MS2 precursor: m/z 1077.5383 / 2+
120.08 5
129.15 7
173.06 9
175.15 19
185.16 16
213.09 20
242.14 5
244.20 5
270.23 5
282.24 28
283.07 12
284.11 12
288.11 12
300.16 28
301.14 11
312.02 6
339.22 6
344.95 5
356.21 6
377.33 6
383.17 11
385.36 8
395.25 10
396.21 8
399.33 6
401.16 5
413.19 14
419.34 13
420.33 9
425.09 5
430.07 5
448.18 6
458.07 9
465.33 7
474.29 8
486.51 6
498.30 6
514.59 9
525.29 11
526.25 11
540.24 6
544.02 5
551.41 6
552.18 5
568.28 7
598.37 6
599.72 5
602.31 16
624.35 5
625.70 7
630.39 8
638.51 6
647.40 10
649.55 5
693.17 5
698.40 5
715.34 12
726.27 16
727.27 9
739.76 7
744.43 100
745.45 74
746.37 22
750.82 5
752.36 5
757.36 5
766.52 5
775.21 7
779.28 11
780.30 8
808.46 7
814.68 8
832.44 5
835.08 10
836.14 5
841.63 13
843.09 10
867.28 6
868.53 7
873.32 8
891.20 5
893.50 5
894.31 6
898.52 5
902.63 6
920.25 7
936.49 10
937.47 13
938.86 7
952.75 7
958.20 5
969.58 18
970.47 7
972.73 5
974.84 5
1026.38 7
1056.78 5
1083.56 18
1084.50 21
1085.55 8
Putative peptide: IVSITENGADAGGPQPPMMLR [favoured]; alternatively IVSITENGADAGGPQPPMMIR [outside chance]
Precursor neutral mass: 2153.062 Da
Fragment annotation for the first candidate: 175.15 [y(1)] | 185.16 [a(2)] | 213.09 [b(2)] | 270.23 [y(2)-H2O] | 282.24 [b(3)-H2O] | 288.11 [y(2)] | 300.16 [b(3)] | 385.36 [a(4)] | 395.25 [b(4)-H2O] | 413.19 [b(4)] | 419.34 [y(3)] | 630.39 [y(5)-NH3] | 647.40 [y(5)] | 726.27 [y(6)-H2O] | 727.27 [y(6)-H2O 13C] | 744.43 [y(6)] | 757.36 [b(7)] | 814.68 [b(8)] | 868.53 [b(9)-NH3] | 969.58 [y(8)] | 970.47 [y(8) 13C] | 1083.56 [y(10)]

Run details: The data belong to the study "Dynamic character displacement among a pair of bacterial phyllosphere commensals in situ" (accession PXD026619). The study's record names Rhizobium sp. Leaf68 and Sphingomonas sp. Leaf257. Digestion protease: trypsin. Data were collected with HCD fragmentation on Orbitrap Fusion. Low-resolution MS/MS; allow 0.5 m/z on fragment masses.